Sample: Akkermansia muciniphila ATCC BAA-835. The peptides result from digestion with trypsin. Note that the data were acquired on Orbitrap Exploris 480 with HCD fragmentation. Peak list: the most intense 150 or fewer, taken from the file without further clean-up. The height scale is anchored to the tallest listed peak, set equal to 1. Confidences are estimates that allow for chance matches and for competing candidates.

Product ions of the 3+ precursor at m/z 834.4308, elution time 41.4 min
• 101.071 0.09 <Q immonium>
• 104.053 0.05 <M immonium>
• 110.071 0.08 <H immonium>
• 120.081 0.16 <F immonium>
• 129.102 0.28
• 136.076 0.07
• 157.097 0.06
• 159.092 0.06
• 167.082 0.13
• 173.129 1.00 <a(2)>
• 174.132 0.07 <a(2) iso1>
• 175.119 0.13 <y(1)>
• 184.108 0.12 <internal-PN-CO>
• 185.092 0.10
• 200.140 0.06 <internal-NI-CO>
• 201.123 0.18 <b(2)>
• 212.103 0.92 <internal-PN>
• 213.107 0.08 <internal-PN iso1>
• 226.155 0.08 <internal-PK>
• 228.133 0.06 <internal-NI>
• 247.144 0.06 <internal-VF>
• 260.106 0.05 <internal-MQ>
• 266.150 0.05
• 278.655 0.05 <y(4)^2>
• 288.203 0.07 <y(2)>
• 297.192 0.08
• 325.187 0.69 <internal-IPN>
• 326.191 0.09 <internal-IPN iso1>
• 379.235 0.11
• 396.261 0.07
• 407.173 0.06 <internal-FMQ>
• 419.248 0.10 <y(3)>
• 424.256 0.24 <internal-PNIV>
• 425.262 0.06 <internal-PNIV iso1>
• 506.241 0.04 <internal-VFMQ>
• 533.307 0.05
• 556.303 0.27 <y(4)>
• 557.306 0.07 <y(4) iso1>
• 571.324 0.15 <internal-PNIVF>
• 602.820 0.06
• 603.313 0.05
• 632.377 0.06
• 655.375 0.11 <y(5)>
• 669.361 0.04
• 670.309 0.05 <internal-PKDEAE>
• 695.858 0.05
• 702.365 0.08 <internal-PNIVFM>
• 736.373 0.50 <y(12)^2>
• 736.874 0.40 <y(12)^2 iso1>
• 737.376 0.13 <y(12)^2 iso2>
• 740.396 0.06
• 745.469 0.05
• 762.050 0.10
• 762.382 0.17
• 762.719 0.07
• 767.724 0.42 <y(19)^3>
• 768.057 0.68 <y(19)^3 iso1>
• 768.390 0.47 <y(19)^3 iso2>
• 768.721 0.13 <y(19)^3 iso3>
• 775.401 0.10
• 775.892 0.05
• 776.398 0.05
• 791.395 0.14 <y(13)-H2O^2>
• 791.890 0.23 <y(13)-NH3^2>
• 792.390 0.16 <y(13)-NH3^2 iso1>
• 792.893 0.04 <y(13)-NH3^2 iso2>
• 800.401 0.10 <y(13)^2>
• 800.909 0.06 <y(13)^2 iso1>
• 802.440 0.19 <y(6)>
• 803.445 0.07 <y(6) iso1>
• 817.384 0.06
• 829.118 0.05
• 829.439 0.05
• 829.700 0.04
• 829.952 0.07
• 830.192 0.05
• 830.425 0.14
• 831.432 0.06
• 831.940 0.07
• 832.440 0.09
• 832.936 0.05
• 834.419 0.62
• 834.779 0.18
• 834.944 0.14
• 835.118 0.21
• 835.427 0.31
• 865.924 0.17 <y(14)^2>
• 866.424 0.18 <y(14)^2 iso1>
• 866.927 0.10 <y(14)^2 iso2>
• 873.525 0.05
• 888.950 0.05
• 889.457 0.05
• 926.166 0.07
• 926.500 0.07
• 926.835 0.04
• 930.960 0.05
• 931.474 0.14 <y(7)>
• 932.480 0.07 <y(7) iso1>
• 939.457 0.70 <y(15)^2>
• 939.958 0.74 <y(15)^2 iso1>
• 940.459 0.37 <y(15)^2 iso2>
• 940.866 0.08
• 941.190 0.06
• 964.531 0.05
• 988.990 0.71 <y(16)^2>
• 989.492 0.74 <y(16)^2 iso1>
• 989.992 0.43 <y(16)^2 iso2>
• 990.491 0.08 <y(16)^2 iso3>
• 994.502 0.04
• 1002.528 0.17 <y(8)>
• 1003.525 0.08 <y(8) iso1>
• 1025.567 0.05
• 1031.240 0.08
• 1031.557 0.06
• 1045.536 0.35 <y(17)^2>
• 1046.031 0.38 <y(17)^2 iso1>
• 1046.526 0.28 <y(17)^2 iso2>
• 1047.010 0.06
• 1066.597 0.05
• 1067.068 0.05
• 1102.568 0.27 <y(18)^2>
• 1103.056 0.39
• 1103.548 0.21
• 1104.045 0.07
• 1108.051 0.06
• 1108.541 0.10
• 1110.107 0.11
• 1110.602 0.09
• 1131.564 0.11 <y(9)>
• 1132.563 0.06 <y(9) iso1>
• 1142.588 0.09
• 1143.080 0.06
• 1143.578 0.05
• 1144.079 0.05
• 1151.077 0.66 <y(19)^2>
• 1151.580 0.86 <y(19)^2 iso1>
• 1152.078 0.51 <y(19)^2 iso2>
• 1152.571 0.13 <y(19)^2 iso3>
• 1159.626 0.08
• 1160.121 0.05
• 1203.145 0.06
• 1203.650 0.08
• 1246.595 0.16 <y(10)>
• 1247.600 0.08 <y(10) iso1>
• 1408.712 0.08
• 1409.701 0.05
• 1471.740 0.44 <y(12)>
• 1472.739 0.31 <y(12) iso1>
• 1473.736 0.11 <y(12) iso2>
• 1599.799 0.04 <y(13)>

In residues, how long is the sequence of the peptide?
Residues: 21.

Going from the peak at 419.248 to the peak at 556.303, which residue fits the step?
The match is histidine (H): gap 137.055, residue mass 137.059.

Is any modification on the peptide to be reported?
No reportable modification.

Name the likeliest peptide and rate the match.
SIPNIVFMQPKDEAEFVHMLR
Assignment confidence: near certain, 99%